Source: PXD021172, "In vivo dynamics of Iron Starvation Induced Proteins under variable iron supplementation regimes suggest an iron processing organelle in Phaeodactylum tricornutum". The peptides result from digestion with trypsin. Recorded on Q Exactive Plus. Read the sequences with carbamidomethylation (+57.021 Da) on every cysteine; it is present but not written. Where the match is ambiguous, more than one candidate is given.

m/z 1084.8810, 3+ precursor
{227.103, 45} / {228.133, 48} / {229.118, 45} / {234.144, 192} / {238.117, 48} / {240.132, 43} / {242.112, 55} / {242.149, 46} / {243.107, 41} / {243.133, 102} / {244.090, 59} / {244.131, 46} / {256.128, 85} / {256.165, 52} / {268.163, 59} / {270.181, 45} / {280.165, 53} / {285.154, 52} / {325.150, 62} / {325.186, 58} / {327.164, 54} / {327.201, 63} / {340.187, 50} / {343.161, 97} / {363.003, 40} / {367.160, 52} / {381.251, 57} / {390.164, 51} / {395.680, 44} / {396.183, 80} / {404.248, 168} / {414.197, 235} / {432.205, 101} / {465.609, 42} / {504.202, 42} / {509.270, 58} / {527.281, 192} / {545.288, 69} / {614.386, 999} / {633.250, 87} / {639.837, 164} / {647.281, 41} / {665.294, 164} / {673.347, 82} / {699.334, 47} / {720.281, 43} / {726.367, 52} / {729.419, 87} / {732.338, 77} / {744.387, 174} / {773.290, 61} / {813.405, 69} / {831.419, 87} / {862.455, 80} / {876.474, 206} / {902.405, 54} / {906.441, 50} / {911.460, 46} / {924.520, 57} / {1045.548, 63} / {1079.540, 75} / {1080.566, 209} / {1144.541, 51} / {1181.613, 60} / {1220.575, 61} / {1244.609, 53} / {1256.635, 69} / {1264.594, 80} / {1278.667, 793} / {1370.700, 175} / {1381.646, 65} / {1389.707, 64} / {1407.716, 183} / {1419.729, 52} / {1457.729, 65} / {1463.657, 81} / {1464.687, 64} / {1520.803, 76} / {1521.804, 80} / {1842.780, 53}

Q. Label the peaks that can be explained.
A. internal EP 227.103, y2 234.144, internal ASP-H2O 238.117, b3-H2O 242.112, internal LQ 242.149, internal EL 243.133, internal EN 244.090, internal ASP 256.128, internal PLG 268.163, internal LGV 270.181, internal IEP 340.187, b4-H2O 343.161, internal PYE 390.164, y4 404.248, b5-H2O 414.197, b5 432.205, b6-H2O 527.281, b6 545.288, y6 614.386, internal PYENE 633.250, y12++ 639.837, internal PTGFFD 665.294, b7 673.347, b8-H2O 726.367, y7 729.419, b8 744.387, b9-H2O 813.405, b9 831.419, y8 876.474, y10 1080.566, y11 1181.613, b12 1220.575, y12 1278.667, y13-H2O 1389.707, y13 1407.716, b14 1463.657, y14 1520.803, y14 isotope 1521.804

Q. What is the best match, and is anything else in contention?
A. SATTALQASPYENELGVIEPTGFFDPLGLSK [0.99]

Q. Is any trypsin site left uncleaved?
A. Count: 0.

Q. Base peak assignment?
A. m/z 614.386, ion y6, the last 6 residues (PLGLSK), charge 1+.